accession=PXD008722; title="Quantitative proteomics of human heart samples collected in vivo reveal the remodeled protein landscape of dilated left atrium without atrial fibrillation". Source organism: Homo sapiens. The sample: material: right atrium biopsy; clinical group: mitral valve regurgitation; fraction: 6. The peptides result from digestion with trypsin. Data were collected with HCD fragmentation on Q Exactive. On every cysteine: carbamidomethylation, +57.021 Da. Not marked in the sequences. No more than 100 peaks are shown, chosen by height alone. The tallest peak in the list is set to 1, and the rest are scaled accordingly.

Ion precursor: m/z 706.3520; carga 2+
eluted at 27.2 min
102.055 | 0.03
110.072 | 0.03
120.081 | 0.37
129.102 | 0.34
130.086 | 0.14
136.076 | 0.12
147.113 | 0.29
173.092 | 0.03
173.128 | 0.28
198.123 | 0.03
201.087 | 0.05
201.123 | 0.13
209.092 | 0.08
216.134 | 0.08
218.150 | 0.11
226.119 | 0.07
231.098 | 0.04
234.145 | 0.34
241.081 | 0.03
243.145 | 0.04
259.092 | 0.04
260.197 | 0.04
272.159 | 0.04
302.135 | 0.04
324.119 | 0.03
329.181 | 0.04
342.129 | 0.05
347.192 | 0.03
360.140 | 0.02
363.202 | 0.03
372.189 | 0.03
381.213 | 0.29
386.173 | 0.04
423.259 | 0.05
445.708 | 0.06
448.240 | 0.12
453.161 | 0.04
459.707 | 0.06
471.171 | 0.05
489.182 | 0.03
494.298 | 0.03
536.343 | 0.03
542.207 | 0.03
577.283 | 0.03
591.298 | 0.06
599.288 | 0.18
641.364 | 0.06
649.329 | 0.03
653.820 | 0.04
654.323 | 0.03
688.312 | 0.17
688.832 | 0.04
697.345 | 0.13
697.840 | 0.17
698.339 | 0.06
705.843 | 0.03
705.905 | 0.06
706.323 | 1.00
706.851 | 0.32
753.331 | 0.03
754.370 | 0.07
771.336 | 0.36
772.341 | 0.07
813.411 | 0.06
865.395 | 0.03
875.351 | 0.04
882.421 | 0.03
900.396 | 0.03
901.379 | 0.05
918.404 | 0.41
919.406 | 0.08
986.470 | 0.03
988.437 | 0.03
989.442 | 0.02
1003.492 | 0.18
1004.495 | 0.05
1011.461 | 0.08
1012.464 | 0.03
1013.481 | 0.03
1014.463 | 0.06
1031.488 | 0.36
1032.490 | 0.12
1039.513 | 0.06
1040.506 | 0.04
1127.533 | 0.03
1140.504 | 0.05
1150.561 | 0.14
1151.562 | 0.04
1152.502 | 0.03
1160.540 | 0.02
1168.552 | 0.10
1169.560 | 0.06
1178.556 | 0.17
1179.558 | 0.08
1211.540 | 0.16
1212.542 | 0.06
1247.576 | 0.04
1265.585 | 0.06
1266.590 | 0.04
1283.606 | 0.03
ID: QRAQDGDFIFSK [99%]
Monoisotopic mass: 1410.6892 Da
Mass error: +0.2 ppm
Taxon: Homo sapiens
Fragment matches:
m/z 147.113: y(1) +K
m/z 234.145: y(2) +S
m/z 381.213: y(3) +F
m/z 494.298: y(4) +I
m/z 641.364: y(5) +F
m/z 813.411: y(7) +GD
m/z 1127.533: y(10) +AQD
m/z 599.288: b(5)
m/z 771.336: b(7) +GD
m/z 386.173: b(7)^2
m/z 918.404: b(8) +F
m/z 459.707: b(8)^2
m/z 1031.488: b(9) +I
m/z 1178.556: b(10) +F
m/z 1265.585: b(11) +S
m/z 129.102: y(1)-18
m/z 130.086: y(1)-17
m/z 216.134: y(2)-18
m/z 363.202: y(3)-18
m/z 753.331: b(7)-18
m/z 900.396: b(8)-18
m/z 901.379: b(8)-17
m/z 1013.481: b(9)-18
m/z 1014.463: b(9)-17
m/z 1160.540: b(10)-18
m/z 1247.576: b(11)-18
m/z 1003.492: a(9)
m/z 1150.561: a(10)
m/z 697.345: p-18^2
m/z 697.840: p-17^2
m/z 120.081: F immonium
m/z 698.339: p-17^2+i
m/z 772.341: b(7)+i
m/z 919.406: b(8)+i
m/z 1004.495: a(9)+i
m/z 1032.490: b(9)+i
m/z 1151.562: a(10)+i
m/z 1179.558: b(10)+i
m/z 1266.590: b(11)+i